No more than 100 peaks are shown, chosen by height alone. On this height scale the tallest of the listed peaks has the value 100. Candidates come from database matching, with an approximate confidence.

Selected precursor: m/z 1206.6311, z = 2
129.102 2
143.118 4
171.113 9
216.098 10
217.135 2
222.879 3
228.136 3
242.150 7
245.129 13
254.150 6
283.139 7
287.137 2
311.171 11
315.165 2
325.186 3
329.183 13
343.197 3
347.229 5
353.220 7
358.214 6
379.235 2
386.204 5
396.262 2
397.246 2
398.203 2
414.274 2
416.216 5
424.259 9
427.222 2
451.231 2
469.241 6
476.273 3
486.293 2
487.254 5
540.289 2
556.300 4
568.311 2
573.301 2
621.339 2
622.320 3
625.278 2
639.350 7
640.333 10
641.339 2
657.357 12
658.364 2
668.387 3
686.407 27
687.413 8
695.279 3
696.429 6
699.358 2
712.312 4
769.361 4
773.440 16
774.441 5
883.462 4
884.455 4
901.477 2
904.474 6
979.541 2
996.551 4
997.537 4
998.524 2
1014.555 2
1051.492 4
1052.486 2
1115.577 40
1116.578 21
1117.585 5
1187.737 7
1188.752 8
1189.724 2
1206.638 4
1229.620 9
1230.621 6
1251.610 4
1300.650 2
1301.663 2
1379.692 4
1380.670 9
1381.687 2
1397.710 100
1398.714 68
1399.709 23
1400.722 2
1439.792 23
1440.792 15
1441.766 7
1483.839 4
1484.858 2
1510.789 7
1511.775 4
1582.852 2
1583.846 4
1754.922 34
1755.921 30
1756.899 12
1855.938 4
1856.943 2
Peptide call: AVASLNTPFIPANPNMSPLESIK as its M+1 isotope [90%]
Elemental formula: C108H175N27O33S | Protein: Bifunctional epoxide hydrolase 2 (EPHX2, P34913) | Location: 354-376 | Organism: Homo sapiens | Neutral mass: 2411.248 Da (M+1 peak)
Fragment ions:
129.102: y1-H2O
143.118: a2
171.113: b2
216.098: int NT
217.135: int PF-CO
228.136: int LN
242.150: b3
245.129: int PF
283.139: int PAN
311.171: b4-H2O
315.165: int SLN
329.183: b4
347.229: y3
358.214: int PFI
386.204: int ASLN
416.216: int SLNT
424.259: b5-H2O
427.222: int SPLE
476.273: y4
625.278: int PANPNM
639.350: b7-H2O
640.333: b7-NH3
641.339: b7-NH3 iso1
657.357: b7
658.364: b7 iso1
686.407: y6
687.413: y6 iso1
699.358: y13^2
773.440: y7
774.441: y7 iso1
883.462: b9-H2O
884.455: b9-NH3
901.477: b9
904.474: y8
996.551: b10-H2O
997.537: b10-NH3
1014.555: b10
1115.577: y10
1116.578: y10 iso1
1117.585: y10 iso2
1229.620: y11
1230.621: y11 iso1
1300.650: y12
1301.663: y12 iso1
1379.692: y13-H2O
1380.670: y13-NH3
1397.710: y13
1398.714: y13 iso1
1399.709: y13 iso2
1400.722: y13 iso3
1510.789: y14
1754.922: y16
1755.921: y16 iso1

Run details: The sample was sourced from Homo sapiens. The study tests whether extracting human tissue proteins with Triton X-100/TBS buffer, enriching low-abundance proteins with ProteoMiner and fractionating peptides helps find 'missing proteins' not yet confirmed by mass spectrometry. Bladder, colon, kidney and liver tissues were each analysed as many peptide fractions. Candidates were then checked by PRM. Conditions of this sample: material: liver tissue; method: LC-MS/MS, Q Exactive HF. The digesting enzyme was trypsin. Fragmentation was carried out by HCD.